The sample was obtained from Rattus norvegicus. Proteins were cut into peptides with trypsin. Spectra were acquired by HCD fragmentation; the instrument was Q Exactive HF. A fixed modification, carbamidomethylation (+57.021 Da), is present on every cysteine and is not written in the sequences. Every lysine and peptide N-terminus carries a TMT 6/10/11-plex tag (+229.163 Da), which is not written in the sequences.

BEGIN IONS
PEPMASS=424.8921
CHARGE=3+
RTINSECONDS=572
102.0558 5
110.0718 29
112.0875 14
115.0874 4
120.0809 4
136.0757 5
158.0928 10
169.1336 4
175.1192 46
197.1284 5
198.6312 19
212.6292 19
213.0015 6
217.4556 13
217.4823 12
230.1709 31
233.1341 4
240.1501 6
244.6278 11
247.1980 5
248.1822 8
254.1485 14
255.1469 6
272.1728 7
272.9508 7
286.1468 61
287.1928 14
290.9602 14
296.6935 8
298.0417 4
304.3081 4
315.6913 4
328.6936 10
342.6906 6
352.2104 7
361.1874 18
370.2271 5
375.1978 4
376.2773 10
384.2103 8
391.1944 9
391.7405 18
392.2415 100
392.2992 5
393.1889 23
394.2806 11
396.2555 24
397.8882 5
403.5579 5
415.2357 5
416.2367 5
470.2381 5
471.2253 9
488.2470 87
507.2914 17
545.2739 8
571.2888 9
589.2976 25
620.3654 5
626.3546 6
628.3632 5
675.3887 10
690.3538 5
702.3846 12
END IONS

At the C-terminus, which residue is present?
R = arginine.

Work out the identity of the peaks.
{"y1 +R": 175.1192, "y3 +SE": 391.1944, "y4 +P": 488.2470, "y4^2": 244.6278, "y5 +T": 589.2976, "y6 +L": 702.3846, "b1 +G": 287.1928, "b2^2 +H": 212.6292, "b3 +M[+15.9949]": 571.2888, "b3^2": 286.1468, "b4^2 +L": 342.6906, "y1-NH3": 158.0928, "y4-H2O": 470.2381, "y4-NH3": 471.2253, "b3-CH4SO": 507.2914, "b5-H2O^2": 384.2103, "a2": 396.2555, "p-CH4SO^3": 403.5579, "Imm-E": 102.0558, "Imm-H": 110.0718, "Imm-R-NH3": 112.0875, "cleaved tag": 230.1709}

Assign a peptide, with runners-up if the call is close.
GHM[+15.9949]LTPSER
Confidence: 99%

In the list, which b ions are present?
b1, b2, b3 and b4.

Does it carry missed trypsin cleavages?
Missed sites: 0.

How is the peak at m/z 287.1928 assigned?
m/z 287.1928 is labelled b1, which refers to the first residue (G), charge 1+.